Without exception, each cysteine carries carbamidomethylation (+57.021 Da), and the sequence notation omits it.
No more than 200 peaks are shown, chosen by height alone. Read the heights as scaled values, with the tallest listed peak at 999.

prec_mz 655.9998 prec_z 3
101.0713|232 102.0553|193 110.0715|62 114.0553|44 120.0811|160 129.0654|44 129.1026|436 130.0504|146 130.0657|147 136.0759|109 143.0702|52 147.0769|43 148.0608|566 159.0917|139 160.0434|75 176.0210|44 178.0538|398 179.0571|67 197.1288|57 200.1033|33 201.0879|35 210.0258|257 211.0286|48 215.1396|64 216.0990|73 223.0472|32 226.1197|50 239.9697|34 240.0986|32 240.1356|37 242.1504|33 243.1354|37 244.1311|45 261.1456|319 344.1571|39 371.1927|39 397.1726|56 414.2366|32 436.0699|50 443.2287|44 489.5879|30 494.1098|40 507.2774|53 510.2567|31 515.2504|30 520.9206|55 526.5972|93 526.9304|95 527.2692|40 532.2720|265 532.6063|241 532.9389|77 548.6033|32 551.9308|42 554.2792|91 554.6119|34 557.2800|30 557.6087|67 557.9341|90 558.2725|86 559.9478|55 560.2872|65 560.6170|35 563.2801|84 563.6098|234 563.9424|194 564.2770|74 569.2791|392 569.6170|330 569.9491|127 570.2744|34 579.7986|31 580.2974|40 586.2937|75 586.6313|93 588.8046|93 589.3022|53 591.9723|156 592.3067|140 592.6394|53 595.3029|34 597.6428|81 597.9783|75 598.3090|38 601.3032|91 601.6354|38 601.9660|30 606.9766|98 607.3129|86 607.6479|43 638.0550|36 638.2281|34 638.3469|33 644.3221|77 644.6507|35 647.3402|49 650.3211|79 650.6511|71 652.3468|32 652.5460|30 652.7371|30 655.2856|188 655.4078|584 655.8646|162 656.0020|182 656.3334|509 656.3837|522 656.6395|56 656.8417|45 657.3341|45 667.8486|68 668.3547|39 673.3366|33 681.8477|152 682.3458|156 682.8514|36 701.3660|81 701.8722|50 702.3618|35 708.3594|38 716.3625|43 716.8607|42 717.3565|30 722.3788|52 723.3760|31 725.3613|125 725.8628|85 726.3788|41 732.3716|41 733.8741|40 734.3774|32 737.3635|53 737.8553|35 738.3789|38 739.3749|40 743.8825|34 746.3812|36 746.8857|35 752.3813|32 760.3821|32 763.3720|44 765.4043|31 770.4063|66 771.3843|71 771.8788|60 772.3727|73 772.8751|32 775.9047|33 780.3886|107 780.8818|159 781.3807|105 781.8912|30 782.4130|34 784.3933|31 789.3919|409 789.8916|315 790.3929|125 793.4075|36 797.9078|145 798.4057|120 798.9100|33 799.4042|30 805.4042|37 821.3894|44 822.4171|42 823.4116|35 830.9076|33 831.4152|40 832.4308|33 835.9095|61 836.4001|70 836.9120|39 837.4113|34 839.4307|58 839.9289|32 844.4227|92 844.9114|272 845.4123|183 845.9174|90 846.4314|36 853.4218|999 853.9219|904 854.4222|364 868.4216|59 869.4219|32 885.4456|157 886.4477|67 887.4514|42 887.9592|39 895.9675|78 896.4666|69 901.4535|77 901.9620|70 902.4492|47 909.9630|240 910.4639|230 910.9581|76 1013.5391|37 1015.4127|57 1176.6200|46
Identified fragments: 148.0608 y1, 261.1456 y2, 885.4456 b7, 443.2287 b7++, 1013.5391 b8, 507.2774 b8++, 588.8046 b9++, 681.8477 b10++, 725.3613 b11++, 789.3919 b12++, 853.4218 b13++, 909.9630 b14++, 130.0504 y1-H2O, 243.1354 y2-H2O, 371.1927 y3-H2O, 772.3727 y6-H2O, 532.2720 y8-H2O++, 226.1197 b2-NH3, 868.4216 b7-NH3, 579.7986 b9-H2O++, 580.2974 b9-NH3++, 673.3366 b10-NH3++, 716.3625 b11-H2O++, 780.3886 b12-H2O++, 780.8818 b12-NH3++, 844.4227 b13-H2O++, 844.9114 b13-NH3++, 901.4535 b14-NH3++, 650.3211 parent-NH3+++, 216.0990 internal-SQ, 242.1504 internal-QI, 244.1311 internal-DK, 344.1571 internal-SQQ, 101.0713 Imm-Q, 102.0553 Imm-E, 136.0759 Imm-Y, 159.0917 Imm-W, 589.3022 b9++ M+1, 650.6511 parent-NH3+++ M+1, 682.3458 b10++ M+1, 682.8514 b10++ M+2, 716.8607 b11-H2O++ M+1, 717.3565 b11-H2O++ M+2, 725.8628 b11++ M+1, 781.3807 b12-NH3++ M+1, 789.8916 b12++ M+1, 790.3929 b12++ M+2, 845.4123 b13-NH3++ M+1, 845.9174 b13-NH3++ M+2, 853.9219 b13++ M+1, 854.4222 b13++ M+2, 869.4219 b7-NH3 M+1, 886.4477 b7 M+1, 887.4514 b7 M+2, 901.9620 b14-NH3++ M+1, 910.4639 b14++ M+1, 910.9581 b14++ M+2
Matches:
  KNREELDKYWSQQIE: 90%
Mods: none; Formula: C86H132N24O29; Precursor mass error: +9.3 ppm; Cleavages seen: 8 of 14; Protein match: Keratin, type I cytoskeletal 18 (KRT18, P05783); Residues: 262-276; Organism: Homo sapiens; Observed mass: 1964.978 Da; Stretches of unproven order: K1-D7

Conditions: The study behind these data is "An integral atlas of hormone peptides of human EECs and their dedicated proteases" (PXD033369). The sample derives from Homo sapiens. No protease was added before measurement. The data come from Orbitrap Exploris 480.